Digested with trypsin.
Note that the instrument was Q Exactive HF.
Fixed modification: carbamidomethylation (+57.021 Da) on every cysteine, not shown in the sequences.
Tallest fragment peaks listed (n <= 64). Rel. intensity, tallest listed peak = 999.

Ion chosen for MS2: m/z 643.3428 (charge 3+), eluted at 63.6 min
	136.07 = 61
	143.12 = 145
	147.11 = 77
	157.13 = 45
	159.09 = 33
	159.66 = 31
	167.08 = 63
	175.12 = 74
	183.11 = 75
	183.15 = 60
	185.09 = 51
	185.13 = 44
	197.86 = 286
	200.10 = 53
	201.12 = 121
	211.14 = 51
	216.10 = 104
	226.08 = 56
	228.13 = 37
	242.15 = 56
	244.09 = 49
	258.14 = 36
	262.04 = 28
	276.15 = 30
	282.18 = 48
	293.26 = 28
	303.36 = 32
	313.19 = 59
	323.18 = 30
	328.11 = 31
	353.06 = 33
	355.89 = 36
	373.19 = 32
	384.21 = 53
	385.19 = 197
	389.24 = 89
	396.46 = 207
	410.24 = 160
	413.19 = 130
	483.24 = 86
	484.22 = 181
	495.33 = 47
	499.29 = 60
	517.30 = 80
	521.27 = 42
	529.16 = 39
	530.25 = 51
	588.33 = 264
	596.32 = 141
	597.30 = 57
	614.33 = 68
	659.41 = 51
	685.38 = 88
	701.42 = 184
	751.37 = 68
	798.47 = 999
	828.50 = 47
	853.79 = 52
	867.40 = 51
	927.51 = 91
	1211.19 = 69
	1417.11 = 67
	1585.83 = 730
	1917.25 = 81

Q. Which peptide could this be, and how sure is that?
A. QMGIALATTNEPLAQLEK (0.99)

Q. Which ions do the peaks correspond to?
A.
  147.11 y1
  157.13 internal-IA-28
  183.15 internal-PL-28
  185.13 internal-IA
  200.10 internal-AQ
  211.14 internal-PL
  216.10 internal-TN
  226.08 internal-NE-18
  242.15 internal-QL
  244.09 internal-NE
  258.14 y2-18
  276.15 y2
  282.18 internal-PLA
  313.19 internal-LAQ
  373.19 internal-MGIA
  389.24 y3
  410.24 internal-PLAQ
  413.19 b4-17
  483.24 b5-18
  484.22 b5-17
  499.29 y4-18
  517.30 y4
  588.33 y5
  596.32 b6-18
  597.30 b6-17
  614.33 b6
  701.42 y6
  798.47 y7
  927.51 y8

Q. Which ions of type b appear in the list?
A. b6.